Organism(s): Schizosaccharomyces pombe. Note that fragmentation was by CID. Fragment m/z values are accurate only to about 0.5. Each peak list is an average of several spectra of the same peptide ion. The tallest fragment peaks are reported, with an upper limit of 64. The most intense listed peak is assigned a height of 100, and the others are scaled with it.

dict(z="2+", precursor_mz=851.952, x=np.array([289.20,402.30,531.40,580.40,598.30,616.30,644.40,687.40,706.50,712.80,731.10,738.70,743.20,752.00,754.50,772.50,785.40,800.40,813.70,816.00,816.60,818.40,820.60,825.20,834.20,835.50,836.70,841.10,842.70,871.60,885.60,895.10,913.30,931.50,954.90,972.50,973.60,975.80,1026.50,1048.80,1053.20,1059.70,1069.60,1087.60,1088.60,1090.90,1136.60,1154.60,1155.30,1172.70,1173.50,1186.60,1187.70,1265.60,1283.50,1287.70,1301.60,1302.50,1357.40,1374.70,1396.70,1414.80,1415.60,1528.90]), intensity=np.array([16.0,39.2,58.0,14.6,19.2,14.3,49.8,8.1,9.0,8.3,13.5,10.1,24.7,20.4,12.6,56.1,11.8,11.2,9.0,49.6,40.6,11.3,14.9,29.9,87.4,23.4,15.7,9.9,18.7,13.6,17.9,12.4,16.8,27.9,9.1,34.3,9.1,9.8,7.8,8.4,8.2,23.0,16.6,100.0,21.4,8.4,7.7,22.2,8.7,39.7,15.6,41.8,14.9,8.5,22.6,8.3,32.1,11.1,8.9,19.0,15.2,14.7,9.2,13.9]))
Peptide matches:
* SLQSTVDSLQLELNR (firm, 99%)
Modified residues: none
Matched intensity: 59%
Cleavages seen: 13 of 14
From protein: Nucleoporin nup211 (nup211, O74424)
Order taken from the database: S1-L2
Marked peaks:
1087.60,y9
531.40,y4
772.50,y6
644.40,y5
1186.60,y10
1172.70,b11
402.30,y3
972.50,y8
1301.60,b12
931.50,b9
1059.70,b10
1154.60,b11-H2O
1088.60,y9 isotope
752.00,y13++
598.30,b6-H2O
1374.70,y12
885.60,y7
1069.60,y9-H2O
289.20,y2
1173.50,b11 isotope
1396.70,b13-H2O
1187.70,y10 isotope
1414.80,b13
616.30,b6
1528.90,b14
754.50,y6-H2O
818.40,b8
800.40,b8-H2O
1302.50,b12 isotope
973.60,y8 isotope
1287.70,y11